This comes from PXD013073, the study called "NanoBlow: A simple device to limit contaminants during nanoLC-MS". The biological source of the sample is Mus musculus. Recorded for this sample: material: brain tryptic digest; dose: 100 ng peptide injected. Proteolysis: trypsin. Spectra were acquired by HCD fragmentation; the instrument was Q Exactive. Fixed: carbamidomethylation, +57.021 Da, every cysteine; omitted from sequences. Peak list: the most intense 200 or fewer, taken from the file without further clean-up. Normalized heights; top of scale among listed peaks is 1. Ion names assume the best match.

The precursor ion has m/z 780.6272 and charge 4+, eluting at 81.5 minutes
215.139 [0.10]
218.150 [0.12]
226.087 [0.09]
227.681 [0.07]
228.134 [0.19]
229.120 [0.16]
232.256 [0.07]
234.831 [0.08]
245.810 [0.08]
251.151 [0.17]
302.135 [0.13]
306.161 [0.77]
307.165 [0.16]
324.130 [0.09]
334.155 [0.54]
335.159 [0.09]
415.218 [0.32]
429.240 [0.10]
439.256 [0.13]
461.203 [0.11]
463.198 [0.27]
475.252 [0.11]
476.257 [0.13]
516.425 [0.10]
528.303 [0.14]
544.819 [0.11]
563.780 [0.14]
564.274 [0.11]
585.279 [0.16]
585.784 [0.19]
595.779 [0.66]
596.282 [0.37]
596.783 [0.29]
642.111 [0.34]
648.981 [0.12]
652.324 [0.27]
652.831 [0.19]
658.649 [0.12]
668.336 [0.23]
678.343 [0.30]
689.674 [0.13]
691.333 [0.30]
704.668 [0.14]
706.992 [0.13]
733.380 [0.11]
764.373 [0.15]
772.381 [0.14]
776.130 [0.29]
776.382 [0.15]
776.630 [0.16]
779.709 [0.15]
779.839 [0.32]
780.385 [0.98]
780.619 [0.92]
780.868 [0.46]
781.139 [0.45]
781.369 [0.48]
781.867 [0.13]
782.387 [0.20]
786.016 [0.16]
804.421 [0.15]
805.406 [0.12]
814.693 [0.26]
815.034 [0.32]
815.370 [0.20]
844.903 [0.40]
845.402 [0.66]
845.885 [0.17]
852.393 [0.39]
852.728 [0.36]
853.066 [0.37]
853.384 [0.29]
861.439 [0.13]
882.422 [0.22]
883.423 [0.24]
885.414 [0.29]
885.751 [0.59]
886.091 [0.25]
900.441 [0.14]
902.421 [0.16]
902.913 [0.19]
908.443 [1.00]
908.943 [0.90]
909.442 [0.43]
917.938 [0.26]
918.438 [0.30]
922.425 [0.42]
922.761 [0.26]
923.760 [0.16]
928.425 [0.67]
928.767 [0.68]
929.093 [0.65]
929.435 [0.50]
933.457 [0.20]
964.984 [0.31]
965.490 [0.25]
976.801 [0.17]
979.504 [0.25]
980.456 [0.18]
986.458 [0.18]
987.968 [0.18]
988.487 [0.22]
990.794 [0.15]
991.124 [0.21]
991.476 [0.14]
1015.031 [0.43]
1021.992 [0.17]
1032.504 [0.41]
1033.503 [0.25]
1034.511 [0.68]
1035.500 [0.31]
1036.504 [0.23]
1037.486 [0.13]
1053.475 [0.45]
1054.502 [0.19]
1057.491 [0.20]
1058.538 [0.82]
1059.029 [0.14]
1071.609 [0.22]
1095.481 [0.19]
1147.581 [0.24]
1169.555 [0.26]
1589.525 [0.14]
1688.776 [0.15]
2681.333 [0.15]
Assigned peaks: 218.150 y2, 475.252 y4, 691.333 y6, 804.421 y7, 933.457 y8, 1034.511 y9, 1147.581 y10, 678.343 y12^2, 908.443 y16^2, 964.984 y17^2, 853.384 b7, 1053.475 b9, 595.779 b10^2, 652.324 b11^2, 882.422 b15^2, 917.938 b16^2, 986.458 b17^2, 772.381 b20^3, 991.476 b26^3, 229.120 y4-18^2, 1035.500 b9-18, 776.130 prec-17^4, 780.385 prec^4, 324.130 internal DAH, 461.203 internal PTFD, 596.282 b10^2 iso1, 596.783 b10^2 iso2, 652.831 b11^2 iso1, 776.382 prec-17^4 iso1, 776.630 prec-17^4 iso2, 908.943 y16^2 iso1, 909.442 y16^2 iso2, 918.438 b16^2 iso1, 965.490 y17^2 iso1, 1036.504 b9-18 iso1
Assignment: KM(ox)DEYVASLHLPTFDAHLTELTDEQAK isolated at M+1 - 0.60
Precursor neutral mass: 3118.480 Da (M+1 peak)